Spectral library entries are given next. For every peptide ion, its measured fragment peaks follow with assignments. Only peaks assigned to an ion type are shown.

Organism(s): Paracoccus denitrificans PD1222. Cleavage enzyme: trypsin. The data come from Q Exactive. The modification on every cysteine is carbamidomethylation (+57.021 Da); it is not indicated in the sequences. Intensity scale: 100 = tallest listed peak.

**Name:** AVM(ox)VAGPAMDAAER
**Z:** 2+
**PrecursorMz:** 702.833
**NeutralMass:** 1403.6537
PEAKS
102.056, 7 <imm E>;
104.053, 36 <imm M>;
143.119, 37 <a_2>;
171.113, 84 <b_2>;
175.119, 58 <y_1>;
254.149, 6 <b_3-64>;
318.149, 100 <b_3>;
375.168, 6 <internal M(ox)VAG>;
417.217, 17 <b_4>;
446.236, 20 <y_4>;
860.391, 38 <y_8>;
917.415, 88 <y_9>;
988.453, 57 <y_10>;
1087.520, 31 <y_11>
//
Est. probability: 0.90
Next best: AVMVAGPAM(ox)DAAER (prob. 0.05)

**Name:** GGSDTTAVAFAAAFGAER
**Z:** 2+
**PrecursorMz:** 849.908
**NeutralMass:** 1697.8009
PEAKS
120.081, 3 <imm F>;
171.112, 2 <internal AV>;
173.092, 2 <internal TA>;
175.119, 21 <y_1>;
202.082, 2 <b_3>;
217.082, 2 <internal DT>;
240.098, 3 <internal GAE-18>;
258.108, 2 <internal GAE>;
299.099, 3 <b_4-18>;
304.162, 4 <y_2>;
317.110, 4 <b_4>;
375.195, 3 <y_3>;
400.148, 4 <b_5-18>;
418.158, 11 <b_5>;
432.221, 12 <y_4>;
501.195, 9 <b_6-18>;
572.229, 16 <b_7-18>;
579.290, 11 <y_5>;
590.242, 9 <b_7>;
650.327, 16 <y_6>;
671.302, 9 <b_8-18>;
689.309, 2 <b_8>;
721.361, 22 <y_7>;
760.350, 2 <b_9>;
792.401, 34 <y_8>;
939.469, 52 <y_9>;
1010.507, 100 <y_10>;
1109.573, 58 <y_11>;
1180.611, 37 <y_12>;
1281.663, 19 <y_13>;
1382.720, 4 <y_14>
//
Est. probability: 0.99

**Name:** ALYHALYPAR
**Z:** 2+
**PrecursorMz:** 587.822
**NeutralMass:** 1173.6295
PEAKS
86.097, 42 <imm L/I>;
110.072, 100 <imm H>;
112.088, 1 <imm R-17>;
136.076, 43 <imm Y>;
157.134, 23 <a_2>;
158.093, 1 <y_1-17>;
169.097, 1 <internal PA>;
175.119, 25 <y_1>;
181.109, 3 <internal HA-28>;
185.129, 15 <b_2>;
209.103, 17 <internal HA>;
273.135, 11 <internal YH-28>;
301.130, 19 <internal YH>;
322.187, 3 <internal HAL>;
326.182, 9 <y_3-17>;
343.209, 15 <y_3>;
372.166, 6 <internal YHA>;
414.230, 36 <y_7^2>;
485.252, 12 <b_4>;
495.764, 8 <y_8^2>;
506.273, 16 <y_4>;
528.293, 4 <a_5>;
556.289, 9 <b_5>;
619.358, 33 <y_5>;
669.370, 4 <b_6>;
690.394, 63 <y_6>;
827.453, 25 <y_7>;
832.434, 1 <b_7>;
990.514, 10 <y_8>
//
Est. probability: 0.99

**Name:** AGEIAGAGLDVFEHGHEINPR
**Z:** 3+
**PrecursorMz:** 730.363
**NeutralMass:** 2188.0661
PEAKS
157.134, 4 <internal IA-28>;
175.119, 6 <y_1>;
185.129, 6 <internal IA>;
186.088, 3 <internal GAG>;
187.072, 19 <internal GE>;
200.103, 5 <internal AGA>;
215.139, 9 <internal EI-28>;
230.114, 9 <a_3>;
242.150, 4 <internal IAG>;
243.134, 9 <internal EI>;
255.146, 4 <y_2-17>;
257.125, 3 <internal AGAG>;
258.109, 100 <b_3>;
272.173, 18 <y_2>;
286.141, 6 <internal GLD>;
299.172, 2 <internal GAGL>;
300.155, 15 <internal GEI>;
313.187, 2 <internal IAGA>;
325.187, 7 <internal INP>;
343.197, 22 <a_4>;
353.182, 4 <b_4-18>;
357.177, 3 <internal EIN>;
371.193, 18 <b_4>;
386.215, 15 <y_3>;
424.219, 5 <b_5-18>;
442.231, 8 <b_5>;
454.231, 3 <internal EINP>;
480.245, 8 <y_8^2>;
535.760, 2 <y_9-18^2>;
544.765, 3 <y_9^2>;
570.289, 4 <b_7>;
618.299, 11 <y_10^2>;
628.345, 10 <y_5>;
667.834, 19 <y_11^2>;
725.348, 13 <y_12^2>;
765.400, 12 <y_6>;
781.889, 8 <y_13^2>;
801.401, 2 <y_14-18^2>;
810.400, 37 <y_14^2>;
822.421, 31 <y_7>;
845.919, 19 <y_15^2>;
865.426, 4 <y_16-18^2>;
874.430, 77 <y_16^2>;
900.948, 5 <y_17-18^2>;
901.445, 7 <y_17-18^2 13C>;
909.948, 79 <y_17^2>;
959.482, 35 <y_8>;
966.489, 8 <y_18^2>;
1088.523, 17 <y_9>;
1235.593, 23 <y_10>;
1334.667, 5 <y_11>;
1335.666, 5 <y_11 13C>;
1449.684, 7 <y_12>
//
Est. probability: 0.99

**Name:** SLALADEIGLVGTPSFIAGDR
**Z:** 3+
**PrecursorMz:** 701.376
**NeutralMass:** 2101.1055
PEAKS
157.098, 8 <internal VG>;
157.134, 11 <internal LA-28>;
158.093, 4 <y_1-17>;
171.113, 7 <internal IG>;
173.129, 81 <a_2>;
175.119, 40 <y_1>;
185.092, 8 <internal PS>;
185.129, 13 <internal LA>;
185.165, 6 <internal LV-28>;
187.072, 7 <internal AD>;
201.124, 74 <b_2>;
213.160, 4 <internal LV>;
215.139, 5 <internal EI-28>;
243.133, 6 <internal EI>;
245.077, 8 <internal DE>;
254.150, 5 <b_3-18>;
272.161, 58 <b_3>;
284.197, 2 <internal IGL>;
300.155, 6 <internal LAD>;
314.150, 4 <internal PSF-18>;
316.114, 8 <internal ADE>;
332.161, 7 <internal PSF>;
347.168, 9 <y_3>;
357.250, 4 <a_4>;
358.161, 6 <internal DEI>;
367.236, 5 <b_4-18>;
371.193, 6 <internal ALAD>;
385.246, 7 <b_4>;
415.184, 6 <internal DEIG>;
418.204, 22 <y_4>;
429.198, 9 <internal LADE>;
431.725, 28 <y_8^2>;
438.272, 4 <b_5-18>;
456.283, 6 <b_5>;
473.245, 6 <y_9-18^2>;
501.754, 4 <y_10-18^2>;
531.288, 15 <y_5>;
553.299, 7 <b_6-18>;
571.310, 6 <b_6>;
678.357, 17 <y_6>;
682.345, 7 <b_7-18>;
765.389, 21 <y_7>;
813.435, 3 <b_8>;
845.424, 4 <y_8-17>;
852.451, 8 <b_9-18>;
862.443, 100 <y_8>;
870.459, 14 <b_9>;
963.490, 10 <y_9>;
965.523, 5 <b_10-18>;
983.533, 5 <b_10>;
1002.503, 26 <y_10-18>;
1020.513, 63 <y_10>;
1101.570, 15 <y_11-18>;
1119.579, 17 <y_11>;
1271.681, 11 <y_13-18>;
1289.683, 8 <y_13>
//
Est. probability: 0.99